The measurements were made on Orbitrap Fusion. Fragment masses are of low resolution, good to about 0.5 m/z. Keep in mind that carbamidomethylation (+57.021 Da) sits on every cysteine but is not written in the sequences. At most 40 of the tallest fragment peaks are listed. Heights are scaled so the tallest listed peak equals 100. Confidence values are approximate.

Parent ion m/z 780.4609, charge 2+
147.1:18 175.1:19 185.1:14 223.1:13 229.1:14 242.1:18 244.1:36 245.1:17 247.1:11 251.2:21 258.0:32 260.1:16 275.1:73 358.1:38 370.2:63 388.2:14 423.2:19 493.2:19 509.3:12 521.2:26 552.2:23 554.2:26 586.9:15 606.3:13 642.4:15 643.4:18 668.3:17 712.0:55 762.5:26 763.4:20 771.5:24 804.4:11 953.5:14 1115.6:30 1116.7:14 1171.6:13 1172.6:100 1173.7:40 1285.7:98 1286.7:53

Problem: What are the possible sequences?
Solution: HHLGPTLK[Label:13C(6)15N(2)]PTLATR[Label:13C(6)15N(4)] (prob. 0.99)

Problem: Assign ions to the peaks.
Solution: {"185.1": "y1", "247.1": "a2", "275.1": "b2", "370.2": "b3-18", "388.2": "b3", "554.2": "y5-17", "586.9": "y11(2+)", "643.4": "b6 or y12(2+)", "668.3": "y6", "712.0": "y13(2+)", "771.5": "prec-18(2+)", "804.4": "y7", "1115.6": "y10", "1116.7": "y10 isotope", "1172.6": "y11", "1173.7": "y11 isotope", "1285.7": "y12", "1286.7": "y12 isotope"}

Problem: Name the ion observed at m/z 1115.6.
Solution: Ion y10 is the peak at m/z 1115.6: the last 10 residues (PTLKPTLATR), charge 1+.

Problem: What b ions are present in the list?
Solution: b2 and b3.